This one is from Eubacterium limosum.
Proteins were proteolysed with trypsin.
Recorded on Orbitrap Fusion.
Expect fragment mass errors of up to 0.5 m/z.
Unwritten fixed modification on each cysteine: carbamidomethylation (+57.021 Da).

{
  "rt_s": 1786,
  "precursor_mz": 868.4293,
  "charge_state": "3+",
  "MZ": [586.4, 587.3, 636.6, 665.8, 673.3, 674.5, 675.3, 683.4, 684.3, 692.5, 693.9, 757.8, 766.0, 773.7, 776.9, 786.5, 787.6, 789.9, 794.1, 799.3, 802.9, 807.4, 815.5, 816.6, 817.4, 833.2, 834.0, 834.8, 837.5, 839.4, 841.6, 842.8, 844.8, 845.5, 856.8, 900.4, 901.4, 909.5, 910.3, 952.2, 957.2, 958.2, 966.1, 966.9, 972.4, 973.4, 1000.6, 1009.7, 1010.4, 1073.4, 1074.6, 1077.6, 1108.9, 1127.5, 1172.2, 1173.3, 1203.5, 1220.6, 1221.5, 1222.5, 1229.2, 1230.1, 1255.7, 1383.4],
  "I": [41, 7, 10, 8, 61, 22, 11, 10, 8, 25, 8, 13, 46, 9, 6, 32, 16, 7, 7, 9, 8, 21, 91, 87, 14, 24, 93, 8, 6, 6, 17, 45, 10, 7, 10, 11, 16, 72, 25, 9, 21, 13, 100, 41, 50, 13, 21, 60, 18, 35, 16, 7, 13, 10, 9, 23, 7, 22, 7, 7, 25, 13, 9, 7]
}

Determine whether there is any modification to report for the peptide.
No reportable modification.

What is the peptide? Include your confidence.
LGAQNVHYEDAGQFTGEISPTQLK
Assignment confidence: high
Other candidates: none found

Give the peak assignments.
966.1 b_18^2, 909.5 b_17^2, 673.3 y_6, 1009.7 b_19^2, 972.4 y_9, 766.0 b_14^2, 586.4 y_5, 1073.4 y_10, 786.5 y_7, 692.5 b_13^2, 1229.2 b_23^2, 674.5 y_6 iso1, 1220.6 y_11, 807.4 b_15-H2O^2, 1000.6 b_19-H2O^2, 787.6 y_7 iso1, 1074.6 y_10 iso1, 973.4 y_9 iso1, 900.4 b_17-H2O^2, 844.8 b_16^2, 683.4 b_13-H2O^2, 1127.5 b_10, 1255.7 b_12, 665.8 y_12-H2O^2, 587.3 y_5 iso1, 1221.5 y_11 iso1, 1203.5 y_11-NH3, 1383.4 b_13

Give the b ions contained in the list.
b10, b12, b13, b14, b16, b17, b18, b19 and b23.

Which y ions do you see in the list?
y5, y6, y7, y9, y10 and y11.